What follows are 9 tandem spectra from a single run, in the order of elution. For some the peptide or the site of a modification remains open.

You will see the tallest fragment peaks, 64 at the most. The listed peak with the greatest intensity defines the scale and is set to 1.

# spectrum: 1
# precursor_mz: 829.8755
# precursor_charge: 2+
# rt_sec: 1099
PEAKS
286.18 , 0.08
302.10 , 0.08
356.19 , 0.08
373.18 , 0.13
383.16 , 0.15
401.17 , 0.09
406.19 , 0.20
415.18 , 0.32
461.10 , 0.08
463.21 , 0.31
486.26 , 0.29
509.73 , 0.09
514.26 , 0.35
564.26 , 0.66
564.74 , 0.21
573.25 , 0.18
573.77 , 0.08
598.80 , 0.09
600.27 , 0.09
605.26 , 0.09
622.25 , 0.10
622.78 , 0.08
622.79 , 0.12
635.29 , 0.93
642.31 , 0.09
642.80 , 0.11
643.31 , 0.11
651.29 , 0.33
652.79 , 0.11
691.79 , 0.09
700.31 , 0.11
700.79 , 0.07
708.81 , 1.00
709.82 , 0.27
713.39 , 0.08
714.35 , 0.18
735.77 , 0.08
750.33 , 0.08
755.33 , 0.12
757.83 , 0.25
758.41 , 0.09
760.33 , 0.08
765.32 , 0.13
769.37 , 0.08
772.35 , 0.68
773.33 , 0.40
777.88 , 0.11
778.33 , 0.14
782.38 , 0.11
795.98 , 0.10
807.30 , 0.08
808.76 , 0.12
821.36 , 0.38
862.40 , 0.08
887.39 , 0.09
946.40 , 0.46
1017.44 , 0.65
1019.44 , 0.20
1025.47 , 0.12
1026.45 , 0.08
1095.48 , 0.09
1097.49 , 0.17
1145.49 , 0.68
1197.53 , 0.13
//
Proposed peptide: LEDGVQAC(+71.04)HATGC(+71.04)GR 99%
Matched peaks: internal GVQA at 356.19 | internal EDGV at 401.17 | y3 at 406.19 | b4 at 415.18 | y4 at 463.21 | a5 at 486.26 | b5 at 514.26 | y5 at 564.26 | y10-NH3^2 at 564.74 | y10^2 at 573.25 | y11^2 at 622.79 | y6 at 635.29 | b6 at 642.31 | y12^2 at 651.29 | y13^2 at 708.81 | y7-NH3 at 755.33 | y7 at 772.35 | y14^2 at 773.33 | prec-NH3^2 at 821.36 | b8 at 887.39 | y8 at 946.40 | y9 at 1017.44 | b10 at 1095.48 | y10 at 1145.49

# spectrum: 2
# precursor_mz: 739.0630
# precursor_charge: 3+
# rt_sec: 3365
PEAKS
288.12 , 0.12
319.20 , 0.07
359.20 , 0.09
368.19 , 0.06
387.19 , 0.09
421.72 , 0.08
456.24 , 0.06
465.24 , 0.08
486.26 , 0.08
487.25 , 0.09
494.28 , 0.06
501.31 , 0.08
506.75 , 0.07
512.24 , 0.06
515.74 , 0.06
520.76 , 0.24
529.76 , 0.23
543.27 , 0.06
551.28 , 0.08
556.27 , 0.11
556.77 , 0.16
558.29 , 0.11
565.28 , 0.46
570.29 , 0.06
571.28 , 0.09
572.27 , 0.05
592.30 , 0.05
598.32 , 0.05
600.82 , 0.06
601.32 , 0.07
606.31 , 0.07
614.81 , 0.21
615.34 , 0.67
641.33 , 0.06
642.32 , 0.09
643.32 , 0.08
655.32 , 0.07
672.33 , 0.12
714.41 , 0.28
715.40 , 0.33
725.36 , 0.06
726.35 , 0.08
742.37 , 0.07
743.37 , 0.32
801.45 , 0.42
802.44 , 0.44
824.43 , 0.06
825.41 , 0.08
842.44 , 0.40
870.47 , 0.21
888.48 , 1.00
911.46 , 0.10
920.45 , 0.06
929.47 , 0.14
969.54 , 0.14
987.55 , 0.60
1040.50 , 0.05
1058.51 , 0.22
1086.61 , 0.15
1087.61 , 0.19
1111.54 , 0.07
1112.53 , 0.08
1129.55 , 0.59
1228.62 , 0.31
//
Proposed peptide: GSLIGTYWNHVVPRGTASATK 60% / something else 40%
Matched peaks: y3 at 319.20 | y10^2 at 494.28 | b10-H2O^2 at 556.27 | b10-NH3^2 at 556.77 | b10^2 at 565.28 | b11-NH3^2 at 606.31 | b11^2 at 614.81 | y9-H2O at 870.47 | y9 at 888.48 | y10-H2O at 969.54 | y10 at 987.55 | y11 at 1086.61 | y11 isotope at 1087.61 | b10-H2O at 1111.54 | b10-NH3 at 1112.53 | b10 at 1129.55 | b11 at 1228.62

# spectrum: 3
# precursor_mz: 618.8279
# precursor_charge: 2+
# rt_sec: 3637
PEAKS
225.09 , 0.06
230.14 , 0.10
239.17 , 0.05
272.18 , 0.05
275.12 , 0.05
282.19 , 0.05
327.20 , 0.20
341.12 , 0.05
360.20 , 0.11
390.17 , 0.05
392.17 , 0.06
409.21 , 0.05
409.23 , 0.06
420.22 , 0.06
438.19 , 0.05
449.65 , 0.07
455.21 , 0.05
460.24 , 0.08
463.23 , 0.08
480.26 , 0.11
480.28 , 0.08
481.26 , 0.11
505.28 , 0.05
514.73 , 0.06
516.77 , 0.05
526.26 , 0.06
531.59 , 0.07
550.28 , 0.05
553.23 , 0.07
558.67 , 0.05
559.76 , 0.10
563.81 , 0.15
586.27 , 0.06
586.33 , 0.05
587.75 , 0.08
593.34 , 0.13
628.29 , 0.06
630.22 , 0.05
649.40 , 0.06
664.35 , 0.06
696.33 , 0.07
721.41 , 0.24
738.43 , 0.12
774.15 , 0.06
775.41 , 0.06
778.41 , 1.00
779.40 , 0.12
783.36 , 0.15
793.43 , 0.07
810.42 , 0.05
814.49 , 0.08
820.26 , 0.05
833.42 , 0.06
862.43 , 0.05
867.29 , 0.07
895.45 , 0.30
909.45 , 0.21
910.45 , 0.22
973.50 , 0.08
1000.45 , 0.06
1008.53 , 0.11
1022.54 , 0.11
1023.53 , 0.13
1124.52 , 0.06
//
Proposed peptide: DIIC(+71.04)QIAYAR 99%
Matched peaks: y3 at 409.21 | y4-NH3 at 463.23 | y4 at 480.26 | y5 at 593.34 | y6 at 721.41 | b7-H2O at 810.42 | y7 at 895.45 | b8-H2O at 973.50 | y8 at 1008.53

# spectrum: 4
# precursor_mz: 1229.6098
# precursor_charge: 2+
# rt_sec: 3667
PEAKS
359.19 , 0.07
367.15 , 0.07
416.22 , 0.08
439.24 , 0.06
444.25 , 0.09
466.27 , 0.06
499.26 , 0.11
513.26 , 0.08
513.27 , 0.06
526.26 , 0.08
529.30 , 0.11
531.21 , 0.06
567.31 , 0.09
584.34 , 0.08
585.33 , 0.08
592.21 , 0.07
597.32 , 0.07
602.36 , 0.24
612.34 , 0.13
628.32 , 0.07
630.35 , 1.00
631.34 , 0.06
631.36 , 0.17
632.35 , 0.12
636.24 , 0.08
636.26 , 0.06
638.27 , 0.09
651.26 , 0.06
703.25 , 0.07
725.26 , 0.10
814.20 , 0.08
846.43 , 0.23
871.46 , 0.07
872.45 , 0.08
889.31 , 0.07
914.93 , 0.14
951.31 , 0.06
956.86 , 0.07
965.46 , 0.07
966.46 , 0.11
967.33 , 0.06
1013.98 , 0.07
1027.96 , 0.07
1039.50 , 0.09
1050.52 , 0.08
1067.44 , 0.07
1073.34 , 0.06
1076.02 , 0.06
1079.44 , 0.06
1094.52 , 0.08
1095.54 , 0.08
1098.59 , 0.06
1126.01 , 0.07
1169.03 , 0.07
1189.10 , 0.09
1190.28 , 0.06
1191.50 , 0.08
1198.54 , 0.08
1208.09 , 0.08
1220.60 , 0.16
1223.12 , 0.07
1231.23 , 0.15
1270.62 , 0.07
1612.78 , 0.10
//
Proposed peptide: TAVSGLTPGSGGLGNVDEEPTSVTGR 90%
Matched peaks: b4 at 359.19 | b5 at 416.22 | b6 at 529.30 | b7-H2O at 612.34 | b7 at 630.35 | y8 at 846.43 | b10 at 871.46 | y19^2 at 914.93 | y20^2 at 965.46 | y22^2 at 1050.52 | b13 at 1098.59 | prec-H2O^2 at 1220.60 | b18 at 1612.78

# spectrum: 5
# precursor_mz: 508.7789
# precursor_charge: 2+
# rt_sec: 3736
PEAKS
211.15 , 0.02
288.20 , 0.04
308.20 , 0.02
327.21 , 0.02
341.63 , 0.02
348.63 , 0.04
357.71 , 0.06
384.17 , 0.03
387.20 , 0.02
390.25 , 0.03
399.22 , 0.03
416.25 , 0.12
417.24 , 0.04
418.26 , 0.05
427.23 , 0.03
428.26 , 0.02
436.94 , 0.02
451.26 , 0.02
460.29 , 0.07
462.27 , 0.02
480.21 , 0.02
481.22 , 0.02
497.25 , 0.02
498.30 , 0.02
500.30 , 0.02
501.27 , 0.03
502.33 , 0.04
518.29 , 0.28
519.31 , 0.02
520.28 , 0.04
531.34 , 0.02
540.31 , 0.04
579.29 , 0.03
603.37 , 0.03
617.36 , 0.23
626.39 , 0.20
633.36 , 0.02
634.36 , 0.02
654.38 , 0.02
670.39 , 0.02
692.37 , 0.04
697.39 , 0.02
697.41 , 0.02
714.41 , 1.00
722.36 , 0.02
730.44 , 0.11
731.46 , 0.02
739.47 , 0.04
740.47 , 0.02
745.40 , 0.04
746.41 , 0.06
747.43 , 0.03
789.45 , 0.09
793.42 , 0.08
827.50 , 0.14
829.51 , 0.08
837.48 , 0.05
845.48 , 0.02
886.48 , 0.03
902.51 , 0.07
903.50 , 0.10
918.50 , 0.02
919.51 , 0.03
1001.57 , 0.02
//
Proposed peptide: (+42.01)-M(+15.99)IPVTELR 99%
Matched peaks: internal IP at 211.15 | y2 at 288.20 | y6^2 at 357.71 | y3 at 417.24 | y4-NH3 at 501.27 | y4 at 518.29 | y5 at 617.36 | y6-NH3 at 697.39 | y6 at 714.41 | y7 at 827.50

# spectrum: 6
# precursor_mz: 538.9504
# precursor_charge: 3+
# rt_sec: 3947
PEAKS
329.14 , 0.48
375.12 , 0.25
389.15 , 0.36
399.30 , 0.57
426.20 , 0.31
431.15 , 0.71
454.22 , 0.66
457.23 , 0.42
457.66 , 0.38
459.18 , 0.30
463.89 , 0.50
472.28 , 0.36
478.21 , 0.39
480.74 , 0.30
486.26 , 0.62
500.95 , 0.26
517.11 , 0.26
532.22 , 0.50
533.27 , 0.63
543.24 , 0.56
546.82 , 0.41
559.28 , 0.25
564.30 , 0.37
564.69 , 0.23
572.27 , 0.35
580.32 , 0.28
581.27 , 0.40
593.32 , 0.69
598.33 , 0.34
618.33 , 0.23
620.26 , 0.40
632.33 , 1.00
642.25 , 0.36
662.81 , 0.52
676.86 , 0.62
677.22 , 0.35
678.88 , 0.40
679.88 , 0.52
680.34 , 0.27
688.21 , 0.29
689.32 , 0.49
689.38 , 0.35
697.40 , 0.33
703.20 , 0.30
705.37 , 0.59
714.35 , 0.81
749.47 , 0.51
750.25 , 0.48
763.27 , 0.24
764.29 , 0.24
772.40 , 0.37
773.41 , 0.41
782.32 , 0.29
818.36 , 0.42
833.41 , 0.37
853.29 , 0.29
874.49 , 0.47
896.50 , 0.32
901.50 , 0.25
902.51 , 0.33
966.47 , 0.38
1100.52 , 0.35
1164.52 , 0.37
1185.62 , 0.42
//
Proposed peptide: AALC(+71.04)HFIVDELNAK 90%
Matched peaks: prec-NH3^3 at 533.27 | y10^2 at 593.32 | y11^2 at 680.34 | b6 at 714.35 | y13^2 at 772.40 | y8 at 901.50 | y10 at 1185.62

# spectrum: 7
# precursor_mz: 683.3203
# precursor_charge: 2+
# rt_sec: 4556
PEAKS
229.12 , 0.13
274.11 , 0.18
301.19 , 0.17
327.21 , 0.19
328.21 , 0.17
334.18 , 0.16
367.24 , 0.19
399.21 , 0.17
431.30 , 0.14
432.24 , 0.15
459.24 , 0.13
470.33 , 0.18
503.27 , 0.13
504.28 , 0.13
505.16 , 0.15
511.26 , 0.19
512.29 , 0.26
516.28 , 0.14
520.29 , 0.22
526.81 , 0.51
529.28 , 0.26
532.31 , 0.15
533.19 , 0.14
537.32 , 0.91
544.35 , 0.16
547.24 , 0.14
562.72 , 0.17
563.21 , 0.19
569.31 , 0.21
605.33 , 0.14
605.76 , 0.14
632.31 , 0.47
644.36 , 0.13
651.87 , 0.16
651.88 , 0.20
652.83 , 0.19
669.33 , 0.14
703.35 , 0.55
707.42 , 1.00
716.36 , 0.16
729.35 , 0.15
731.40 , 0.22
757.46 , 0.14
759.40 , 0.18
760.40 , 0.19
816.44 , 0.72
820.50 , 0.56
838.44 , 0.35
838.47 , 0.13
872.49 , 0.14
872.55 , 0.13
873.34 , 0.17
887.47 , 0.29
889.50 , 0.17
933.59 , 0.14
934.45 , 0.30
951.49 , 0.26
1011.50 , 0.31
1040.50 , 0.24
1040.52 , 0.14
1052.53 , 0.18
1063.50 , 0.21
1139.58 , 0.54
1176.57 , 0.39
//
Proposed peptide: (+42.01)-M(+15.99)LEEDMEVAIK 90%
Matched peaks: y8 at 934.45 | y9 at 1063.50 | y10 at 1176.57
Probable co-eluting peptide: NLVDSYMAIVNK, charge 2, m/z 683.86; its peaks: b3 at 327.21 | y7 at 838.44 | y9 at 1040.50 | y10 at 1139.58

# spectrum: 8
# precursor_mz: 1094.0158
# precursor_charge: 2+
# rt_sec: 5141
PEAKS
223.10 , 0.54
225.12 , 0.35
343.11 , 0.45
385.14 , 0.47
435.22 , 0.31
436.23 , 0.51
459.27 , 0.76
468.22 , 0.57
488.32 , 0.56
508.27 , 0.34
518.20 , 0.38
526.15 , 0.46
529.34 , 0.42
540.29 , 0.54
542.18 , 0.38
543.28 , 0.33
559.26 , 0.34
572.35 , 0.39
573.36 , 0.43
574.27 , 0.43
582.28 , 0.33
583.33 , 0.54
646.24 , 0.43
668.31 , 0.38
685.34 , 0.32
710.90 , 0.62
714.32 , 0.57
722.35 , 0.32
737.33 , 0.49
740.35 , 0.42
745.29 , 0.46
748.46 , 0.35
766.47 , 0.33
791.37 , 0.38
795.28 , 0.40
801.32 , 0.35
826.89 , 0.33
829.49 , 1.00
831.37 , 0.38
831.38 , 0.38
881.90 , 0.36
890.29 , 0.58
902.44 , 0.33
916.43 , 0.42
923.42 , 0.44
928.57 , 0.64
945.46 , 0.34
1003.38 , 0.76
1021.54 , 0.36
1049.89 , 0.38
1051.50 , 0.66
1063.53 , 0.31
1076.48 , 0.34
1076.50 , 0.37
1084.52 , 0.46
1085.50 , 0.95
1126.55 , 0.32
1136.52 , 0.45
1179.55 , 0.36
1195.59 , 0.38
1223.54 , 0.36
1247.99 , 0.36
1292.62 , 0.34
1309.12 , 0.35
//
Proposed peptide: SYIATQGC(+71.04)LQNTVNDFWR 90%
Matched peaks: a2 at 223.10 | b4 at 435.22 | y3 at 508.27 | y5 at 737.33 | y8 at 1051.50 | prec-NH3^2 at 1085.50 | b10 at 1136.52 | y9 at 1179.55 | y10 at 1292.62

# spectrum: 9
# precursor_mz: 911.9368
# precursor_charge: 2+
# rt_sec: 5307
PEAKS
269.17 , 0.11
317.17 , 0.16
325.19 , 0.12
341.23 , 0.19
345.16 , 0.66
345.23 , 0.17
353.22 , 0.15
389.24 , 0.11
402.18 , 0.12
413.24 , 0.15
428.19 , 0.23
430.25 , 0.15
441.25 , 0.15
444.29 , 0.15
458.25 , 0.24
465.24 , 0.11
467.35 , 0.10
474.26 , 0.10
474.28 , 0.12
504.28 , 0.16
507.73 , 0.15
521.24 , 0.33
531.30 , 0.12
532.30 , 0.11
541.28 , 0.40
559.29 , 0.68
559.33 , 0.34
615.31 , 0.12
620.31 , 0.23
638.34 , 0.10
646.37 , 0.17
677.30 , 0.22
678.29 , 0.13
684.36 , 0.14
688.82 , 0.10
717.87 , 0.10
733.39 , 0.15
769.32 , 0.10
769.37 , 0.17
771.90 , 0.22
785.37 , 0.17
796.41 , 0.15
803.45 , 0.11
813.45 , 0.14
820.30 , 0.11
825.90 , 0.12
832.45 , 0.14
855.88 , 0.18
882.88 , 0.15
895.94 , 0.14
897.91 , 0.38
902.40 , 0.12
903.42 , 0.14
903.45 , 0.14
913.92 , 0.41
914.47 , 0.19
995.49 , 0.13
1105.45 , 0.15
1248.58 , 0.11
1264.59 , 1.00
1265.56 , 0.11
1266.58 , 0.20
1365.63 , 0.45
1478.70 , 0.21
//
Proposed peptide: C(+71.04)GILTPGDDFLC(+71.04)LEGK 90%
Matched peaks: a3 at 317.17 | b3 at 345.16 | a4 at 430.25 | b4 at 458.25 | b5-H2O at 541.28 | b5 at 559.29 | y5 at 620.31 | b6-H2O at 638.34 | y6 at 733.39 | y14^2 at 796.41 | prec-NH3^2 at 903.42 | y8 at 995.49 | y11 at 1264.59 | y12 at 1365.63 | y13 at 1478.70

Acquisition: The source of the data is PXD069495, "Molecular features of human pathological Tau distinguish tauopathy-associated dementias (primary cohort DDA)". Sample species: Homo sapiens. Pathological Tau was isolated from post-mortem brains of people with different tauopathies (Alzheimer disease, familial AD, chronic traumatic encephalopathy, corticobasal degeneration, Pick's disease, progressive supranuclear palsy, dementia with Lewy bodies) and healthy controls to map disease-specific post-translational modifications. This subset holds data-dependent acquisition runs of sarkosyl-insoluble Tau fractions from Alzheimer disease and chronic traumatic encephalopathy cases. Recorded for this sample: material: cerebral cortex; clinical group: Alzheimer disease; extract: sarkosyl-insoluble fraction. For digestion, trypsin was used. Spectra from timsTOF Pro.